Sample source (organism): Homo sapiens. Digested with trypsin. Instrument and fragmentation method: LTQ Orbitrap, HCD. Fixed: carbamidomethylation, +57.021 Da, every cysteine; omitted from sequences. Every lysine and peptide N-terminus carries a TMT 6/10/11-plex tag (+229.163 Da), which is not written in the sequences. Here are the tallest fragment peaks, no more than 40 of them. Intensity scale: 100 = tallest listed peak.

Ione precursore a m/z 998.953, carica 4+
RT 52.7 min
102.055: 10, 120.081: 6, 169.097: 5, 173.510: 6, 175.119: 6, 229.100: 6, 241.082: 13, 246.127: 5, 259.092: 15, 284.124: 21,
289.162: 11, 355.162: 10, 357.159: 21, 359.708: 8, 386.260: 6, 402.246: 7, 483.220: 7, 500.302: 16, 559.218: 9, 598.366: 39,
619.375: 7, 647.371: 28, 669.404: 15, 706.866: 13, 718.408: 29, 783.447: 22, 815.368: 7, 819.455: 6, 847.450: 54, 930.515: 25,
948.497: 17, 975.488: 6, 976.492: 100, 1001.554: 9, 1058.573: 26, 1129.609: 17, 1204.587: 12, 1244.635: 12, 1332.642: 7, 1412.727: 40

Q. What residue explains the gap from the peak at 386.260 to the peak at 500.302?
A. Gap 114.042: asparagine (N), residue mass 114.043.

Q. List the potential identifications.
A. GVNFAEEPMQSDSEDGEEEEAAPADAGAFNAPVINR 0.99

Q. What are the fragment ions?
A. imm. E = 102.055, imm. F = 120.081, int(AP) = 169.097, y1 = 175.119, int(PM) = 229.100, int(EE-H2O) = 241.082, int(EE) = 259.092, int(PAD) = 284.124, y2 = 289.162, int(APAD) = 355.162, int(PMQ) = 357.159, b2 = 386.260, y3 = 402.246, int(PADAGA) = 483.220, b3 = 500.302, int(PMQSD) = 559.218, y5 = 598.366, a4 = 619.375, b4 = 647.371, y6 = 669.404, y14++ = 706.866, b5 = 718.408, y7 = 783.447, a6 = 819.455, b6 = 847.450, y8 = 930.515, a7 = 948.497, b7 = 976.492, y9 = 1001.554, y10 = 1058.573, y11 = 1129.609, b9 = 1204.587, y12 = 1244.635, b10 = 1332.642, y14 = 1412.727

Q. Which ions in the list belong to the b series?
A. b2, b3, b4, b5, b6, b7, b9 and b10.